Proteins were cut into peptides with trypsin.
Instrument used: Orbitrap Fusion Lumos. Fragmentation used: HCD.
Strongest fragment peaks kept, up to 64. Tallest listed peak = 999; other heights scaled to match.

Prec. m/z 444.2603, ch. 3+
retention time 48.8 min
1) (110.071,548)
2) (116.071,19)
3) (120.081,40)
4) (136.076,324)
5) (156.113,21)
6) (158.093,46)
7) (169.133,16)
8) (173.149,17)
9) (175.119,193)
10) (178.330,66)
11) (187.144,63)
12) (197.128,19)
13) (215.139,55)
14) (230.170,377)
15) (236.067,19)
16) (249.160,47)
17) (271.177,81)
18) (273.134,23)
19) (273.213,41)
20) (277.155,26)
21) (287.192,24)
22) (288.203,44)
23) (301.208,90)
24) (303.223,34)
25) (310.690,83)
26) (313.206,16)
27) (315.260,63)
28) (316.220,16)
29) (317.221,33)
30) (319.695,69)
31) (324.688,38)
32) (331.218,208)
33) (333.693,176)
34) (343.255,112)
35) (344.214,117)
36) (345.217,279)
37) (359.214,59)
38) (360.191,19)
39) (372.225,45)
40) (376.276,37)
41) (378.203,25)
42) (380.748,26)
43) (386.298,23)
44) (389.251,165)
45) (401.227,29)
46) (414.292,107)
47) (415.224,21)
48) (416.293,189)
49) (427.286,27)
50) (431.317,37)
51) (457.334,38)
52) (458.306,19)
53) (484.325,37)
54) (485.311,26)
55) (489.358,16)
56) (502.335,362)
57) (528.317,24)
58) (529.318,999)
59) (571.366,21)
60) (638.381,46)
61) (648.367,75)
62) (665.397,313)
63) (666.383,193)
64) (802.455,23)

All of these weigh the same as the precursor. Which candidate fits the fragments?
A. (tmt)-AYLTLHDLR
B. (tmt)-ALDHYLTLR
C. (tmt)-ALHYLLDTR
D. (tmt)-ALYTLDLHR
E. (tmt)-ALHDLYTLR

Option B. The b and y ions that match come to 3 for A, 12 for B, 4 for C, 3 for D and 8 for E.

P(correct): 0.99
Marked peaks: 175.119 (y1); 288.203 (y2); 389.251 (y3); 502.335 (y4); 665.397 (y5); 802.455 (y6); 301.208 (b1); 414.292 (b2); 529.318 (b3); 666.383 (b4); 333.693 (b4^2); 415.224 (b5^2); 158.093 (y1-NH3); 271.177 (y2-NH3); 372.225 (y3-NH3); 484.325 (y4-H2O); 485.311 (y4-NH3); 648.367 (b4-H2O); 324.688 (b4-H2O^2); 273.213 (a1); 386.298 (a2); 638.381 (a4); 187.144 (int LT-CO); 197.128 (int LT-H2O); 215.139 (int LT); 249.160 (int YL-CO); 277.155 (int YL); 360.191 (int YLT-H2O); 378.203 (int YLT); 110.071 (H immonium); 136.076 (Y immonium); 230.170 (intact tag)